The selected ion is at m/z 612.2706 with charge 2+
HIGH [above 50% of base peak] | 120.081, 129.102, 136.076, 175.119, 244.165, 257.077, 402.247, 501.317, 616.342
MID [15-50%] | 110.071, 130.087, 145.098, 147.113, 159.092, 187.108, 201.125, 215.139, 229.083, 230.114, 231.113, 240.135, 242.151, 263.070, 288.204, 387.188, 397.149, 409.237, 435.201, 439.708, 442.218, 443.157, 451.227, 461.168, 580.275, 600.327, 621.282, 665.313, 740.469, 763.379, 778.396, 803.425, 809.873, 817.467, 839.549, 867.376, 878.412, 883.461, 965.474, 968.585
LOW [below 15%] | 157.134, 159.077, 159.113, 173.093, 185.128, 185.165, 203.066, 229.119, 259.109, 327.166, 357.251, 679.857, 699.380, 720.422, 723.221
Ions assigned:
- y1 +R, 175.119
- y2 +L, 288.204
- y3 +N, 402.247
- y4 +V, 501.317
- y5 +D, 616.342
- y6 +M[+15.9949], 763.379
- y7 +D, 878.412
- y7++, 439.708
- b2 +[-17.0265]-QF, 259.109
- b4 +SD, 461.168
- y6-CH4SO, 699.380
- b4-H2O, 443.157
- a2, 231.113
- p-CH4SO++, 580.275
- Imm-F, 120.081
ID: [-17.0265]-QFSDM[+15.9949]DVNLR - 99%
Theoretical neutral mass: 1222.5288 Da
Intensity explained: 34%
Backbone bonds with an ion: 8 of 9
Neutral mass: 1222.527 Da
Stretches of unproven order: Q1-F2

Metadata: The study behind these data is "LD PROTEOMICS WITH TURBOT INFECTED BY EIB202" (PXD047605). The sample comes from Scophthalmus maximus. Sample details: material: liver lipid droplets; time: 48 hours post-injection; treatment: PBS injection (control). Proteins were proteolysed with trypsin. The instrument was Q Exactive HF, and the fragmentation method was HCD.